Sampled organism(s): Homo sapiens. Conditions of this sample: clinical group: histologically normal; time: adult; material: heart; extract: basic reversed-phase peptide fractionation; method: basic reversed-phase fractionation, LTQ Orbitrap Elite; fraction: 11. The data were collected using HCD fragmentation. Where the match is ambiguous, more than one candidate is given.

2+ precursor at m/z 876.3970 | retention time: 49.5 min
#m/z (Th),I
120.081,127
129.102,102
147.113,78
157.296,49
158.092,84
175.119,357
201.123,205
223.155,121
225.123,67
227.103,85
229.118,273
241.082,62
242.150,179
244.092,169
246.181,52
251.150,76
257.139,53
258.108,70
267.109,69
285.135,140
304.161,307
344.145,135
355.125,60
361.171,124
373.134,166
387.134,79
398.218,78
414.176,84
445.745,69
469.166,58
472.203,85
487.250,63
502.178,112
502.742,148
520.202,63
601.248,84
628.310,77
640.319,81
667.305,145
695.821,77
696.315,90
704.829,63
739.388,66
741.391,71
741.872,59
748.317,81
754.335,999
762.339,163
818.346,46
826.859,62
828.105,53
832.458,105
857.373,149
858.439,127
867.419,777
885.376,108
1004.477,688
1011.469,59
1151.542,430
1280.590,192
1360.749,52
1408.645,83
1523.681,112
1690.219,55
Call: VEDQEFHISSFEER
Match probability: 99%
Chemical formula: C76H110N20O28
Monoisotopic mass: 1750.7798 Da
Precursor mass error: -0.2 ppm
Matched intensity: 79%
From protein: Titin (TTN, Q8WZ42)
Measured neutral mass: 1750.779 Da
Residues the ladder does not order: S10-E12
Fragment matches:
* 120.081 = imm F
* 158.092 = y1-NH3
* 175.119 = y1
* 201.123 = a2
* 223.155 = HI-CO internal
* 229.118 = b2
* 244.092 = DQ internal
* 251.150 = HI internal
* 257.139 = FH-CO internal
* 258.108 = QE internal
* 285.135 = FH internal
* 304.161 = y2
* 344.145 = b3
* 355.125 = EDQ-H2O internal
* 373.134 = EDQ internal
* 398.218 = FHI internal
* 414.176 = EFH internal
* 472.203 = b4
* 502.178 = EDQE internal
* 502.742 = y8++
* 520.202 = DQEF internal
* 601.248 = b5
* 667.305 = y5
* 695.821 = y11-H2O++
* 696.315 = y11-NH3++
* 704.829 = y11++
* 748.317 = b6
* 754.335 = y6
* 762.339 = y12++
* 818.346 = y13-NH3++
* 826.859 = y13++
* 857.373 = a7
* 867.419 = y7
* 885.376 = b7
* 1004.477 = y8
* 1151.542 = y9
* 1280.590 = y10
* 1408.645 = y11
* 1523.681 = y12